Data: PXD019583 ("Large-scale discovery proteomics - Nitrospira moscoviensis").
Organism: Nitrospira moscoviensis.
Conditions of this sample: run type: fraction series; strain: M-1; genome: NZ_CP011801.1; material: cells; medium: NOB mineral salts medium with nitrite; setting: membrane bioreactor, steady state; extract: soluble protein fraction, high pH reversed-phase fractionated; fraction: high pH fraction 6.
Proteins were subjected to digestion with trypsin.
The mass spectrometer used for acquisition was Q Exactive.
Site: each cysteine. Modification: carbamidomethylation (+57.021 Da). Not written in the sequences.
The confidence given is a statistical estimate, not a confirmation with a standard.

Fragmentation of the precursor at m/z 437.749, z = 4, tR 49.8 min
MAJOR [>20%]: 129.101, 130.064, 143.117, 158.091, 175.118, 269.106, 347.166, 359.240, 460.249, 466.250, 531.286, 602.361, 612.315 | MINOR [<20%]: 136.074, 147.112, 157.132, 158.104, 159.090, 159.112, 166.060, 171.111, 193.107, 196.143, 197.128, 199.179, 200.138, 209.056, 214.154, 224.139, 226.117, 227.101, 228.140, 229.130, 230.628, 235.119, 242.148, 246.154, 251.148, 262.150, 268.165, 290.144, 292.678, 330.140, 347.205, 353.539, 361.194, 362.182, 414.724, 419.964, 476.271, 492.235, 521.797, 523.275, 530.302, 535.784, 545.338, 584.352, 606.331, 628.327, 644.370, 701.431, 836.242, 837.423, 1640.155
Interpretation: QLHLNKEQLLAIGDR (prob. 99%)
Intensity explained: 48%
Bond coverage: 8 of 14
Observed mass: 1746.967 Da
Peak labels: 143.12 (internal IG-CO), 158.09 (y(1)-NH3), 171.11 (internal IG), 175.12 (y(1)), 214.15 (a(2)), 224.14 (b(2)-H2O), 230.63 (y(4)++), 242.15 (b(2)), 251.15 (internal LH), 290.14 (y(2)), 330.14 (y(3)-NH3), 347.17 (y(3)), 361.19 (b(3)-H2O), 362.18 (b(3)-NH3), 460.25 (y(4)), 531.29 (y(5)), 606.33 (b(5)), 644.37 (y(6))
Probably mixed in: KAWPEVGSVLAR/3 at m/z 438.25, with 200.14 (b(2)), 246.15 (y(2)), 359.24 (y(3)), 545.34 (y(5)), 602.36 (y(6)), 612.32 (b(5)), 701.43 (y(7))